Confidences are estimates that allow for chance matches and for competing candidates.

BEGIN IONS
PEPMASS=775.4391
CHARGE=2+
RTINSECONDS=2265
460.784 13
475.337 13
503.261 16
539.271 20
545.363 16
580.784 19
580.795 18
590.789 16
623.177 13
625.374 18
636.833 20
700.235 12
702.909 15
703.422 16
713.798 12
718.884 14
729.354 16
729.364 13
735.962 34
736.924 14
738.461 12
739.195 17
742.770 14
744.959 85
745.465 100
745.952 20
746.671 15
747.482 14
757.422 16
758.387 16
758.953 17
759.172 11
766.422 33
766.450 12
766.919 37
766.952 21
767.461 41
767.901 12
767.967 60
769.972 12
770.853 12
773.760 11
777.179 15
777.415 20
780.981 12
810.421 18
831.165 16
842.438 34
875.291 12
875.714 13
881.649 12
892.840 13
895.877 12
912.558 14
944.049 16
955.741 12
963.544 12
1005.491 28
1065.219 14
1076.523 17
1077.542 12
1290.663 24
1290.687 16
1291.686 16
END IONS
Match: RSQIDELYATIKI
Probability correct: 0.90
Alternatives: n/a
Chemical formula: C69H116N18O22
Calculated mass: 1548.8512 Da
Explained peaks: y5 (545.363), b6 (729.354), b7 +L (842.438), b8 +Y (1005.491), b8^2 (503.261), b9 +A (1076.523), b11 +TI (1290.663), b10-NH3^2 (580.784), b11-H2O^2 (636.833), precursor-H2O^2 (766.422), precursor-NH3^2 (766.919)

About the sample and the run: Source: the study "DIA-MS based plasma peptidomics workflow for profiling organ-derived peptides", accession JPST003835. The sample was sourced from Mus musculus. Experimental condition: material: liver; extract: endogenous peptide extract. These are peptides measured without any protease digest. Run on timsTOF HT.